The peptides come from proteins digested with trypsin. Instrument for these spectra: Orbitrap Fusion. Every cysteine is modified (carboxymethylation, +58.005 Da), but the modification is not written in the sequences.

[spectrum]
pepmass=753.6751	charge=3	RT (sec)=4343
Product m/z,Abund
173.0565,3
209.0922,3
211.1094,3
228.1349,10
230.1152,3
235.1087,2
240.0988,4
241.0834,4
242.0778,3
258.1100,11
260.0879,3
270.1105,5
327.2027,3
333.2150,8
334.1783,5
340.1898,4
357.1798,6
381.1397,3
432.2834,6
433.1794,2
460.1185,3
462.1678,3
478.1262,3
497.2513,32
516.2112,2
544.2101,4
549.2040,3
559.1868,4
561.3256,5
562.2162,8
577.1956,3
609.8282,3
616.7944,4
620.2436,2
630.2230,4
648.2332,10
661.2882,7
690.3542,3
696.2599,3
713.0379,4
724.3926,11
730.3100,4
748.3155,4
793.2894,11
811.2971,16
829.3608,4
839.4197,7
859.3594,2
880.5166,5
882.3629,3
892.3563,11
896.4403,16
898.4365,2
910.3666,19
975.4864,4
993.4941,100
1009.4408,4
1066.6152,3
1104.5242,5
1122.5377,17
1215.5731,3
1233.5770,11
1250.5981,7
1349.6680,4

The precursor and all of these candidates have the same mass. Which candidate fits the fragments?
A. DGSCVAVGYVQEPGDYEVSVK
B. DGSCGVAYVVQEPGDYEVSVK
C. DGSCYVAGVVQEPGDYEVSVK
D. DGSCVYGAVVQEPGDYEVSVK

Answer: B

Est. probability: 99%
Assignments: 993.49 (y9+), 497.25 (y9++), 910.37 (b9+), 1122.54 (y10+), 811.30 (b8+), 896.44 (y8+), 1233.58 (y11-NH3+), 258.11 (int QE), 793.29 (b8-H2O+), 724.39 (y6+), 892.36 (b9-H2O+), 228.13 (int VQ), 648.23 (b7+), 562.22 (int PGDYE), 333.22 (y3+), 839.42 (y7+), 1250.60 (y11+), 661.29 (int PGDYEV), 432.28 (y4+), 357.18 (int VQE), 1104.52 (y10-H2O+), 270.11 (int PGD), 561.33 (y5+), 334.18 (int VAY), 240.10 (int QE-H2O), 559.19 (b6-H2O+), 975.49 (y9-H2O+), 1009.44 (b10+), 630.22 (b7-H2O+), 1349.67 (y12+), 616.79 (y11-H2O++), 242.08 (b3-H2O+), 577.20 (b6+), 260.09 (b3+), 327.20 (int VVQ), 460.12 (b5-H2O+), 173.06 (b2+), 230.12 (int QE-CO), 549.20 (a6+), 478.13 (b5+), 235.11 (int AY)